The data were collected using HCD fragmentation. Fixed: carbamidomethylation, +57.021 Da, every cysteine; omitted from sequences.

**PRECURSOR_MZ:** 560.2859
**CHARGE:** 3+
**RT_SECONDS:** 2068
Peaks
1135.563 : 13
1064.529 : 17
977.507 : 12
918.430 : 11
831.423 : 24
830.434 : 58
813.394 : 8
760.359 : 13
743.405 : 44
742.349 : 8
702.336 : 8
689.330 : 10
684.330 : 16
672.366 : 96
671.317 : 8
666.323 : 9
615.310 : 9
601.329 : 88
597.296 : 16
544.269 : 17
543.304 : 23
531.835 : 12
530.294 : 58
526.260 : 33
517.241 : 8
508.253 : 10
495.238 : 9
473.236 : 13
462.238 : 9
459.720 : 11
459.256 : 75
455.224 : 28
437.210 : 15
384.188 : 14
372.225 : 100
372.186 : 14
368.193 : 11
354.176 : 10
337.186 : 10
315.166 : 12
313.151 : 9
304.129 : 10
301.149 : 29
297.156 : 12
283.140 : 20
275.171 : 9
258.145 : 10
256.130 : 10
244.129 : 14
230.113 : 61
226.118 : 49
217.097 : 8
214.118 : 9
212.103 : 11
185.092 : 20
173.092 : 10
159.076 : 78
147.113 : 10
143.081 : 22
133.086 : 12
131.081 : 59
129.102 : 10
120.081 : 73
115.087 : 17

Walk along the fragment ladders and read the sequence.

The precursor at m/z 560.2859 with charge 3+ has a neutral mass of 1677.836 Da.

Beginning at water plus a proton (19.018), read the y ions from the C-terminus:
y1 147.113: +128.095 = K
y2 275.171: +128.058 = Q
y3 372.225: +97.054 = P
y4 459.256: +87.031 = S
y5 530.294: +71.038 = A
y6 601.329: +71.035 = A
y7 672.366: +71.037 = A
y8 743.405: +71.039 = A
y9 830.434: +87.029 = S
y10 977.507: +147.073 = F
y11 1064.529: +87.022 = S
y12 1135.563: +71.034 = A
Last y -> MH+ (whole peptide): 543.28 = an unresolved gap

b ladder, starting at 1.007 for a proton, read from the N-terminus:
b2 159.076: +158.069 = a gap (could be A + S, or G + T, in either order)
b3 230.113: +71.037 = A
b4 301.149: +71.036 = A
b5 372.186: +71.037 = A
b6 473.236: +101.050 = T
b7 544.269: +71.033 = A
b8 615.310: +71.041 = A
b9 702.336: +87.026 = S

Sequence with mass gaps: <158.069>AAATAASFSAAAASPQK.

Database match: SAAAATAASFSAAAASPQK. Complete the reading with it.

- SA: calculated 158.069, observed 158.069
Total: 1677.832 Da calculated, 1677.836 Da from the precursor.

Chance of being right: 0.99
Marked peaks:
115.09  int(AA-CO)
120.08  imm F
129.10  y1-H2O
131.08  a2
143.08  int(AA)
147.11  y1
159.08  b2
173.09  int(AT)
185.09  int(SP)
212.10  b3-H2O
214.12  int(AAA)
226.12  int(PQ)
230.11  b3
244.13  int(AAT)
256.13  int(ASP)
258.15  y2-NH3
275.17  y2
283.14  b4-H2O
301.15  b4
313.15  int(SPQ)
315.17  int(AAAT)
354.18  b5-H2O
372.19  b5
372.23  y3
384.19  int(ASPQ)
455.22  b6-H2O
459.26  y4
473.24  b6
526.26  b7-H2O
530.29  y5
544.27  b7
597.30  b8-H2O
601.33  y6
615.31  b8
672.37  y7
684.33  b9-H2O
702.34  b9
743.41  y8
830.43  y9
918.43  b11-H2O
977.51  y10
1064.53  y11
1135.56  y12